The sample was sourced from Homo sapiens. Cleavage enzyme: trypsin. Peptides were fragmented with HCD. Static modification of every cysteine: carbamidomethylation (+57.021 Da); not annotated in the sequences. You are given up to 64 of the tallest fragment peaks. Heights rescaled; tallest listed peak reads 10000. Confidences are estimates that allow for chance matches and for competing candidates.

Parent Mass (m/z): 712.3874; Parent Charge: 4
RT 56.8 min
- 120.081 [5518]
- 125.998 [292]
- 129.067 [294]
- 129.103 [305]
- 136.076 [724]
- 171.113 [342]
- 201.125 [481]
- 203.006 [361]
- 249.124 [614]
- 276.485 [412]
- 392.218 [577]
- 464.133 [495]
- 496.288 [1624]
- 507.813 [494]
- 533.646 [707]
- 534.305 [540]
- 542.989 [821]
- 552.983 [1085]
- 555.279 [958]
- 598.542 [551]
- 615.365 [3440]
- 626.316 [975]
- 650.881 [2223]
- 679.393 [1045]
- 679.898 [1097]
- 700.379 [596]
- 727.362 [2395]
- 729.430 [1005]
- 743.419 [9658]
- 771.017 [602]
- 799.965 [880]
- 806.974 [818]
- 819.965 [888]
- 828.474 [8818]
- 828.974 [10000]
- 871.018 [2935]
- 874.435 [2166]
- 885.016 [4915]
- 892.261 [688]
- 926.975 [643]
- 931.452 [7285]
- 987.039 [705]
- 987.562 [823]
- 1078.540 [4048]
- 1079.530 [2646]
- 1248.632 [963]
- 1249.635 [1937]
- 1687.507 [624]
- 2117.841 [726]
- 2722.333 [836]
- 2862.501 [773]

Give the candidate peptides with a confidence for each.
RVGRIVFVSSQAGQLGLFGFTAYSASK (prob. 99%)

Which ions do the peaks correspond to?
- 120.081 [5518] Imm-F
- 125.998 [292] n/a
- 129.067 [294] int AG
- 129.103 [305] y1-H2O
- 136.076 [724] Imm-Y
- 171.113 [342] int LG
- 201.125 [481] n/a
- 203.006 [361] n/a
- 249.124 [614] int FT
- 276.485 [412] n/a
- 392.218 [577] y4
- 464.133 [495] n/a
- 496.288 [1624] n/a
- 507.813 [494] b9 2+
- 533.646 [707] b15 3+
- 534.305 [540] n/a
- 542.989 [821] n/a
- 552.983 [1085] n/a
- 555.279 [958] y5
- 598.542 [551] n/a
- 615.365 [3440] b11 2+
- 626.316 [975] y6
- 650.881 [2223] b12 2+
- 679.393 [1045] b13 2+
- 679.898 [1097] b13 2+ isotope
- 700.379 [596] n/a
- 727.362 [2395] y7
- 729.430 [1005] n/a
- 743.419 [9658] b14 2+
- 771.017 [602] n/a
- 799.965 [880] b15 2+
- 806.974 [818] n/a
- 819.965 [888] b16-NH3 2+
- 828.474 [8818] b16 2+
- 828.974 [10000] b16 2+ isotope
- 871.018 [2935] n/a
- 874.435 [2166] y8
- 885.016 [4915] b17 2+
- 892.261 [688] n/a
- 926.975 [643] n/a
- 931.452 [7285] y9
- 987.039 [705] n/a
- 987.562 [823] n/a
- 1078.540 [4048] n/a
- 1079.530 [2646] n/a
- 1248.632 [963] y12
- 1249.635 [1937] n/a
- 1687.507 [624] n/a
- 2117.841 [726] n/a
- 2722.333 [836] n/a
- 2862.501 [773] n/a

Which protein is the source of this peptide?
3-ketodihydrosphingosine reductase (KDSR, Q06136), residues 164 to 190.

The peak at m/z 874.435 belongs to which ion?
Identity of m/z 874.435: y8 - the last 8 residues (FTAYSASK), charge 1+.